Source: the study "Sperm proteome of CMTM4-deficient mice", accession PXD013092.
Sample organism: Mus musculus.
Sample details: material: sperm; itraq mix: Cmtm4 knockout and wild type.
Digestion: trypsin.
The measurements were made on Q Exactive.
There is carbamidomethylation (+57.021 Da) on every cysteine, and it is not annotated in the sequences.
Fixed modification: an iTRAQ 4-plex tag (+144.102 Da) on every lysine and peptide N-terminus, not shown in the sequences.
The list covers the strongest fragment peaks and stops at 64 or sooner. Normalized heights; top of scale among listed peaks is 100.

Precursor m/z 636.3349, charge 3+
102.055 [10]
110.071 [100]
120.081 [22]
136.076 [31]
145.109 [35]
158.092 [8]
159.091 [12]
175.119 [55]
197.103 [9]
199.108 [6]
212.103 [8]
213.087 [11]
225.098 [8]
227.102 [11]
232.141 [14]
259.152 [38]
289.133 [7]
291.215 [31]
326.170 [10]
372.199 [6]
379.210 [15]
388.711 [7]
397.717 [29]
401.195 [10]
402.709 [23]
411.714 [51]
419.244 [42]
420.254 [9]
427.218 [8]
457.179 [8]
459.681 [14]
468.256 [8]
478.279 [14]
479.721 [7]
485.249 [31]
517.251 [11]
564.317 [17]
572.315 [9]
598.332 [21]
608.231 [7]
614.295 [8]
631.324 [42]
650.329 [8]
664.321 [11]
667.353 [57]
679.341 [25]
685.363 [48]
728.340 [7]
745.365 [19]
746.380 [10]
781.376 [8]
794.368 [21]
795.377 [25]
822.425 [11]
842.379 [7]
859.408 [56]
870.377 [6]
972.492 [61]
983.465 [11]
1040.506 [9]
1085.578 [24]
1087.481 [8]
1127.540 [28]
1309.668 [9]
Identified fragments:
mz,ion
175.12,y1
419.24,y3
631.32,y5
745.37,y6
859.41,y7
972.49,y8
1085.58,y9
1309.67,y11
259.15,b1
485.25,b3
598.33,b4
685.36,b5
822.43,b6
411.71,b6++
468.26,b7++
158.09,y1-NH3
289.13,y2-NH3
614.30,y5-NH3
728.34,y6-NH3
842.38,y7-NH3
667.35,b5-H2O
402.71,b6-H2O++
197.10,int(SH-CO)
199.11,int(PE-CO)
212.10,int(NP)
213.09,int(PD)
225.10,int(SH)
227.10,int(PE)
326.17,int(PDI)
427.22,int(PEIS)
478.28,int(HLLN)
102.06,imm. E
110.07,imm. H
145.11,tag ion
ID: NPEISHLLNNPDIMR [very strong, 99%]
Formula: C79[13C]3H135N24[15N]O25S | Theoretical neutral mass: 1905.9853 Da | Precursor mass error: -1.3 ppm | Order not fixed by the main ion series: P2-E3, P11-D12, I13-M14